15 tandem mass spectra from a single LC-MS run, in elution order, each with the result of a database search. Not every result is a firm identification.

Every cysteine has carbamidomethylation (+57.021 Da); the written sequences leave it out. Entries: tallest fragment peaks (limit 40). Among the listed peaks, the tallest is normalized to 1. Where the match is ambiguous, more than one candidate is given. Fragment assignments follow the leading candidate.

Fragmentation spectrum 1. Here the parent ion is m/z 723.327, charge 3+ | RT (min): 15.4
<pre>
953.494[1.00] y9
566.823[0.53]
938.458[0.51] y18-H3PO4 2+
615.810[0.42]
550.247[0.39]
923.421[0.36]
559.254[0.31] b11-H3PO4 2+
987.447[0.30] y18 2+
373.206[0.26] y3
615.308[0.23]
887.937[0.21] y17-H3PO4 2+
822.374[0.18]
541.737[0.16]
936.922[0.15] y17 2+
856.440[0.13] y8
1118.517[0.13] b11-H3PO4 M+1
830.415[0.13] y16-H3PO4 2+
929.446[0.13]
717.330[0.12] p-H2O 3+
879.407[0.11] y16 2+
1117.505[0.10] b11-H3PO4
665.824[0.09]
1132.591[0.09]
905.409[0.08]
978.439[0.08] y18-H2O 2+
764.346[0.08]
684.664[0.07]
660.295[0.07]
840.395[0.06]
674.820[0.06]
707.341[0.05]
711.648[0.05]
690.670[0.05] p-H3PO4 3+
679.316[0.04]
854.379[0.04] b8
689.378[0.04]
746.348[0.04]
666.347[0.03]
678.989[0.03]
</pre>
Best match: GHTDTEGRPPS[+79.9663]PPPTSTPEK, probability 0.90
PTMs: phosphorylation on S11
Explained intensity: 53%

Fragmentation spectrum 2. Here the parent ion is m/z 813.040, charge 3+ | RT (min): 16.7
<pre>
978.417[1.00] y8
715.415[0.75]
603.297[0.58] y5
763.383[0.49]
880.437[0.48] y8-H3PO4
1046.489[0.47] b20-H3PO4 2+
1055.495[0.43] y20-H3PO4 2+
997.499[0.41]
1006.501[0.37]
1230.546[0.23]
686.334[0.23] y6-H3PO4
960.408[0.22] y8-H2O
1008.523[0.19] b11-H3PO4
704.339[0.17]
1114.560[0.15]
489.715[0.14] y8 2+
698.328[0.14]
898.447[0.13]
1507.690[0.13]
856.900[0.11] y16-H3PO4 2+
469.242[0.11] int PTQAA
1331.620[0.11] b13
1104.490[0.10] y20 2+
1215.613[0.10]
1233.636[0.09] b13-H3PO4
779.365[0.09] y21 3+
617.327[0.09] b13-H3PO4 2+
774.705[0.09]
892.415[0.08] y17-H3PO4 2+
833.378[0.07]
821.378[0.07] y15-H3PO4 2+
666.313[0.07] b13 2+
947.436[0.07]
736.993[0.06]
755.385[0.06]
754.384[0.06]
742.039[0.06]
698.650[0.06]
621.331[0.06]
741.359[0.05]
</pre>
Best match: TKPTQAAGPSS[+79.9663]PQKPPT[+79.9663]PEETK, probability 0.70; or TKPTQAAGPS[+79.9663]SPQKPPT[+79.9663]PEETK, probability 0.20
These differ only in where the modification sits.

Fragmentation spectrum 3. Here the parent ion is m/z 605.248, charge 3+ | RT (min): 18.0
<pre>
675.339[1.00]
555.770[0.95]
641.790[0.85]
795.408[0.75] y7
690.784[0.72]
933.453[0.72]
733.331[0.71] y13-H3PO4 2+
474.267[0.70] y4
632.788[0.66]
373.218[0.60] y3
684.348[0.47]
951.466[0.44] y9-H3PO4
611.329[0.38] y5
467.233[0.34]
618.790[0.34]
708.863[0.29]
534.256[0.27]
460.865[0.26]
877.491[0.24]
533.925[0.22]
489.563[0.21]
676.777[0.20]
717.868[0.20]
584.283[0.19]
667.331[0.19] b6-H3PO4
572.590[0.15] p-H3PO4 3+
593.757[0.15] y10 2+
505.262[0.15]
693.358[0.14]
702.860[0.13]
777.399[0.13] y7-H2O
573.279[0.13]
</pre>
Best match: SYIS[+79.9663]PHSS[+79.9663]PSHTPTR, probability 0.90; or SYIS[+79.9663]PHS[+79.9663]SPSHTPTR, probability 0.05
These differ only in where the modification sits.
PTMs: phosphorylation on S4 and phosphorylation on S8
Explained intensity: 33%

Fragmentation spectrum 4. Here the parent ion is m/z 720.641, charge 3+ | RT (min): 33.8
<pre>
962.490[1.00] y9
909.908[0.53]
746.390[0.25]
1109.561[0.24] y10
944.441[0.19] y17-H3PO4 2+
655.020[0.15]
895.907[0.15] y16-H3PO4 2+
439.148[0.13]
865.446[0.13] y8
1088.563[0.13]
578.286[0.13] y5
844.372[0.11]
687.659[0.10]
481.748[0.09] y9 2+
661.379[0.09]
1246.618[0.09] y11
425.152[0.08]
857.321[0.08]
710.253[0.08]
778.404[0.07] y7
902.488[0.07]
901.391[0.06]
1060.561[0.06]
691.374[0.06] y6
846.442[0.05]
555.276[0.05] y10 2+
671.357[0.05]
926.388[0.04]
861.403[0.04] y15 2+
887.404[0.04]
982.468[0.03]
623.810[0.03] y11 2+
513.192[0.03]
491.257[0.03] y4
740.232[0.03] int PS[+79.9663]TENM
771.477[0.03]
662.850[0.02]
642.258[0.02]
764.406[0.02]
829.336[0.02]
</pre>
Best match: SSPS[+79.9663]TENMHFPSSISSQTR, probability 0.65; or SSPST[+79.9663]ENMHFPSSISSQTR, probability 0.30; or SS[+79.9663]PSTENMHFPSSISSQTR, probability 0.05
These differ only in where the modification sits.

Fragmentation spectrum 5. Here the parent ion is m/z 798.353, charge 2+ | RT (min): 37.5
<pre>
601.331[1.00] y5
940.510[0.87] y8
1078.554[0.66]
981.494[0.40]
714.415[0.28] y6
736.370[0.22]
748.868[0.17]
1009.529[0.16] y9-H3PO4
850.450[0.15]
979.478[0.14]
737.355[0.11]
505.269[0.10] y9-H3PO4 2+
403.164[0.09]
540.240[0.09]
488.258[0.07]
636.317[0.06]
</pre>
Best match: ATGDGSS[+79.9663]PELPSLER, probability 0.90
PTMs: phosphorylation on S7
Explained intensity: 53%

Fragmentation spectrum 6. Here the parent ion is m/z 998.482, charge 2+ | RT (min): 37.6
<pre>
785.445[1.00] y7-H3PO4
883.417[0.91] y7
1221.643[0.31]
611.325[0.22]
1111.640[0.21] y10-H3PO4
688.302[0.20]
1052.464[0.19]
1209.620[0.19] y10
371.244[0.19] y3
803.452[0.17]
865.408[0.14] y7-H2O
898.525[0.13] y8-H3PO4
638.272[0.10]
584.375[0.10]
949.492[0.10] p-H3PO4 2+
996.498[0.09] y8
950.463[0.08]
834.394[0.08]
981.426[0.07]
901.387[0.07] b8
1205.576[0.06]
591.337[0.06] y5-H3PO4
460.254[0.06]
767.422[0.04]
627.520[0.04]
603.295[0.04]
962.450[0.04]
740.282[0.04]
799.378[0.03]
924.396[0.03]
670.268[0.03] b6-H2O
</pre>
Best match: SNLDEEVNVIPPHT[+79.9663]PVR, probability 0.90
PTMs: phosphorylation on T14
Explained intensity: 62%

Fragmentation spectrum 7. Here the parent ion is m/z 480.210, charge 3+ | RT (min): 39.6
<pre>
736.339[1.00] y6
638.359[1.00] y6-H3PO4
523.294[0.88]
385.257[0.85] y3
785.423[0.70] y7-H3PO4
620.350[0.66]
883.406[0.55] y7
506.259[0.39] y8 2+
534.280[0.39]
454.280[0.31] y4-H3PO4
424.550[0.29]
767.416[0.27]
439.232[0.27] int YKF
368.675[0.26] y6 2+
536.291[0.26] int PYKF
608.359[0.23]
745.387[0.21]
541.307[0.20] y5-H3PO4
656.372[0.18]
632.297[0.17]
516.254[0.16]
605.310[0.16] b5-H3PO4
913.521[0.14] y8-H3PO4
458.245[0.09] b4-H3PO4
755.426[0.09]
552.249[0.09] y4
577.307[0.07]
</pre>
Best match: S[+79.9663]PYKFPSS[+79.9663]PLR, probability 0.98
PTMs: phosphorylation on S1 and phosphorylation on S8
Explained intensity: 64%

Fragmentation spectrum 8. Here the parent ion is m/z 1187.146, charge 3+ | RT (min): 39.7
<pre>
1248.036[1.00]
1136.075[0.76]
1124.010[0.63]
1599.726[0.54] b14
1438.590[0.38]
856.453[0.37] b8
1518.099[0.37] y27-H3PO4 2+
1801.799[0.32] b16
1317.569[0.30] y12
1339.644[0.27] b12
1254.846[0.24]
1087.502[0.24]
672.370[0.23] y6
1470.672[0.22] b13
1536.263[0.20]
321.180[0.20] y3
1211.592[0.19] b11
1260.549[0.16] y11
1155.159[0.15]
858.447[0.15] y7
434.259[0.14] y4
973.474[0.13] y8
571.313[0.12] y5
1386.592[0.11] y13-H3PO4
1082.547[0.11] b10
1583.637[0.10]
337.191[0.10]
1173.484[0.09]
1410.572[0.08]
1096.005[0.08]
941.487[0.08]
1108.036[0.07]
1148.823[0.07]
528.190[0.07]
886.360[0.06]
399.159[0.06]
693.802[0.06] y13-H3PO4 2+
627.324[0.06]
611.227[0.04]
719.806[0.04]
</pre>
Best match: IALESEGRPEEQMESDNCS[+79.9663]GGDDDWTHLSSK, probability 0.95
PTMs: phosphorylation on S19
Explained intensity: 46%

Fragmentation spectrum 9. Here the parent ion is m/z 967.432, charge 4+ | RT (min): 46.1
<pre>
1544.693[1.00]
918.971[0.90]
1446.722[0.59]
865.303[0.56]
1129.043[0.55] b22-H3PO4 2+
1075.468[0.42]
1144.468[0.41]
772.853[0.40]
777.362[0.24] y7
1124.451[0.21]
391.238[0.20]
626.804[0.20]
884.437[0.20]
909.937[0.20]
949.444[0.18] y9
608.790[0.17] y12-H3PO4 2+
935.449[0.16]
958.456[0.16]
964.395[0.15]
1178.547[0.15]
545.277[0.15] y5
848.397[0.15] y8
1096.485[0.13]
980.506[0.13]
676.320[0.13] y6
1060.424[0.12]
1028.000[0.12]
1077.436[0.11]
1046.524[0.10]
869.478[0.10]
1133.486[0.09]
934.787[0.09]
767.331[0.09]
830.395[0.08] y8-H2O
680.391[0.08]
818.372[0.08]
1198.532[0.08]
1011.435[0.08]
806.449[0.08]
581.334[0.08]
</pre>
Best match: [-17.0265]-QHS[+79.9663]NPGHAGPFPVVSVHNTTINPTS[+79.9663]PTTATMANANR, probability 0.20; or [-17.0265]-QHS[+79.9663]NPGHAGPFPVVSVHNTTINPTSPT[+79.9663]TATMANANR, probability 0.10; or [-17.0265]-QHSNPGHAGPFPVVS[+79.9663]VHNTTINPTS[+79.9663]PTTATMANANR, probability 0.05
These differ only in where the modification sits.

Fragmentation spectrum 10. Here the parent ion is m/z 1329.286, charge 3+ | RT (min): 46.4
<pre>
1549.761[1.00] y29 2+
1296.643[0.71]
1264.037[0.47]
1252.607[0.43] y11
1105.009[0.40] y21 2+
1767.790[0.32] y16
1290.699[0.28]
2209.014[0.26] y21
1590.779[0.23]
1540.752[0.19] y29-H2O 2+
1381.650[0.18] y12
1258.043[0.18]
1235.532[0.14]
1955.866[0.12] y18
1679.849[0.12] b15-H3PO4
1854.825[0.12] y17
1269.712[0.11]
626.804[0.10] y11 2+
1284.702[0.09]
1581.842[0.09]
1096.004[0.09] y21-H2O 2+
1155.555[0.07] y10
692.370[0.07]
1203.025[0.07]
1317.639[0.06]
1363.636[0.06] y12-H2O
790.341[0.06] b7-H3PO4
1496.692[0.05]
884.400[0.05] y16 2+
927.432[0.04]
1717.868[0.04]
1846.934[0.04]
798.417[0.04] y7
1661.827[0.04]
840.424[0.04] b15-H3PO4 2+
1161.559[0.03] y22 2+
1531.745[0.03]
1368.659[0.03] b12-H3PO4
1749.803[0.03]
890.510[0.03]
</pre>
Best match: NS[+79.9663]PVTKT[+79.9663]PPRDLPTIPGVTSPSSDEPPMEASQSHLR, probability 0.60; or NS[+79.9663]PVT[+79.9663]KTPPRDLPTIPGVTSPSSDEPPMEASQSHLR, probability 0.20; or NSPVT[+79.9663]KT[+79.9663]PPRDLPTIPGVTSPSSDEPPMEASQSHLR, probability 0.05
These differ only in where the modification sits.

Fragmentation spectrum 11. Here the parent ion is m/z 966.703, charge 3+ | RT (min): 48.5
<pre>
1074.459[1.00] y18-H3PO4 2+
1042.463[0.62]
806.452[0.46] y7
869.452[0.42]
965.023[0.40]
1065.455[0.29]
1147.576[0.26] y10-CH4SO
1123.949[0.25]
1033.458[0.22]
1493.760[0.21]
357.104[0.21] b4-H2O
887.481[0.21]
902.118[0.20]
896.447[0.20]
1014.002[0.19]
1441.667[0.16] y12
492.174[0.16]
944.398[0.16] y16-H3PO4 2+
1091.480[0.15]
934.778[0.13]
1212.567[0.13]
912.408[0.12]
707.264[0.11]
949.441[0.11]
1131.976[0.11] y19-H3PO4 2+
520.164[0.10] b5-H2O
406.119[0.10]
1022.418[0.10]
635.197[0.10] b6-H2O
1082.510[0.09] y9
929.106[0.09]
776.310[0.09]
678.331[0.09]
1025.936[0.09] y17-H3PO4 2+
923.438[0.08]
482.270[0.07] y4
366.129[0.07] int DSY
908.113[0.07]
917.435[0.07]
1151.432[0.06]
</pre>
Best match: DGDSYDPYDFS[+79.9663]DTEEEM[+15.9949]PQVHTPK, probability 0.80; or DGDSYDPYDFSDT[+79.9663]EEEM[+15.9949]PQVHTPK, probability 0.10
These differ only in where the modification sits.

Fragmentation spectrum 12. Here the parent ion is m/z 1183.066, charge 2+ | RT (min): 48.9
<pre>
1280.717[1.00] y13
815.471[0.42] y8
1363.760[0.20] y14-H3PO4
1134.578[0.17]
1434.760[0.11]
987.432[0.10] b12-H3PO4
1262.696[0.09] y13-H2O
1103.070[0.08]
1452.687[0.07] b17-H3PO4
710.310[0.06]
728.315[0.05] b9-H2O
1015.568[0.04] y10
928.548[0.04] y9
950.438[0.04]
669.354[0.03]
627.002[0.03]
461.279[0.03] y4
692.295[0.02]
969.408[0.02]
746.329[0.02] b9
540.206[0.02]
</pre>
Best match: GDGGSTTGLSAT[+79.9663]PPASLPGSLTNVK, probability 0.80; or GDGGSTTGLS[+79.9663]ATPPASLPGSLTNVK, probability 0.05
These differ only in where the modification sits.

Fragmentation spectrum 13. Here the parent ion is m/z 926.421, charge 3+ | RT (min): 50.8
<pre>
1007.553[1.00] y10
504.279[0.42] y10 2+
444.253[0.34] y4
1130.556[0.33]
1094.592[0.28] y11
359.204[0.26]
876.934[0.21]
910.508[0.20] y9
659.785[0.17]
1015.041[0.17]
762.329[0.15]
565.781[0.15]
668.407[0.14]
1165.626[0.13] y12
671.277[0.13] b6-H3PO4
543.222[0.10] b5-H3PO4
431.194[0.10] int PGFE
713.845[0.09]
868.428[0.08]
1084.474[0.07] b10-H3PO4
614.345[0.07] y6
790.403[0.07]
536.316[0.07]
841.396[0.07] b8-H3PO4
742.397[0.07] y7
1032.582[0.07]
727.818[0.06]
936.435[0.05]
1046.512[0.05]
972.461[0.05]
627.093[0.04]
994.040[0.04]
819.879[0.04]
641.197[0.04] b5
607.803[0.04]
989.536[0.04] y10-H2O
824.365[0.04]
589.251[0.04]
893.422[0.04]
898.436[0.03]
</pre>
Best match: MDS[+79.9663]NIQGIENPGFEASPPAQGIPEAK, probability 0.90
PTMs: phosphorylation on S3
Explained intensity: 55%

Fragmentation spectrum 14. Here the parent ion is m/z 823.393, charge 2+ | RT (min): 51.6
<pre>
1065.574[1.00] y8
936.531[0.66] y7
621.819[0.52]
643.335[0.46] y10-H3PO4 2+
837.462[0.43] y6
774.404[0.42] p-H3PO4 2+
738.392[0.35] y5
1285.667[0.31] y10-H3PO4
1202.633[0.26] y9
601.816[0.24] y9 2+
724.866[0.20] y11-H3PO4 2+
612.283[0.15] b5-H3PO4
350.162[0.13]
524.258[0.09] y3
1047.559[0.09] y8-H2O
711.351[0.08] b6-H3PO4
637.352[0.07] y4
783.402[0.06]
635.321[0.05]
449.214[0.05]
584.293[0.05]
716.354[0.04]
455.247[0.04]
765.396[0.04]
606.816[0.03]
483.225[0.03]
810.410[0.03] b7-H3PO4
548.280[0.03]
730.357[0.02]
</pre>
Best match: VYT[+79.9663]HEVVTLWYR, probability 0.99
PTMs: phosphorylation on T3
Explained intensity: 81%

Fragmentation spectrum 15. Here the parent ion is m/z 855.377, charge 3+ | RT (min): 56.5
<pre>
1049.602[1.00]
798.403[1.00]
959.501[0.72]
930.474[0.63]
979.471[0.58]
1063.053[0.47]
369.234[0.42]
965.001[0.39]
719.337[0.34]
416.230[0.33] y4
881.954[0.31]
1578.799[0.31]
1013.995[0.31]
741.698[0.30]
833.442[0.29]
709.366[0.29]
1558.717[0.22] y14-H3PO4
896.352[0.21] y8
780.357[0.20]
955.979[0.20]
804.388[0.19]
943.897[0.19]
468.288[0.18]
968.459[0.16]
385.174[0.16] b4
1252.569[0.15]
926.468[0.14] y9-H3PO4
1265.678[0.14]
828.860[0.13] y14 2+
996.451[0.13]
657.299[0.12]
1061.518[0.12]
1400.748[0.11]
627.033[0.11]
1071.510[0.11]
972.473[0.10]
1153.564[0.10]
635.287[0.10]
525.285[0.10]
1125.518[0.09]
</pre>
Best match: TPADTGFAFPDWAYKPESS[+79.9663]PGSR, probability 0.45; or TPADTGFAFPDWAYKPES[+79.9663]SPGSR, probability 0.15
These differ only in where the modification sits.

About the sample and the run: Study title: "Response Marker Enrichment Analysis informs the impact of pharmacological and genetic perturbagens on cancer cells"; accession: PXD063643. The sample comes from Homo sapiens. Sample details: strain: P31/FUJ; material: acute myeloid leukaemia cell line cells; health: acute myeloid leukaemia; treatment: cytarabine; dose: 2 µM; time: 6 h; extract: phosphopeptide enrichment (TiO2). Cleaved with trypsin. Instrument of acquisition: Q Exactive.